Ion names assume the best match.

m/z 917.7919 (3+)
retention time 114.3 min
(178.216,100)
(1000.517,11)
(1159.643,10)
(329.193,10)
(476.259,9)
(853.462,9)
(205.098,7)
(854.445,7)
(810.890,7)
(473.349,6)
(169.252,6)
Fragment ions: y3 329.193, y4 476.259, y7 853.462, y8 1000.517, b2 205.098
Candidate: FGALLSDQGFDLMNK[GG]FLTYFPGR
ID confidence: tentative

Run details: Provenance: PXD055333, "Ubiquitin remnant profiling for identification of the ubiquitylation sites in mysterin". Species: Homo sapiens. Conditions of this sample: strain: HEK293T; material: cells; genotype: mysterin RING finger mutant (H4014N) overexpression; extract: K-ε-GG ubiquitin remnant peptide enrichment. The proteins were cleaved with trypsin. Acquisition details: instrument Orbitrap Fusion Lumos, fragmentation HCD.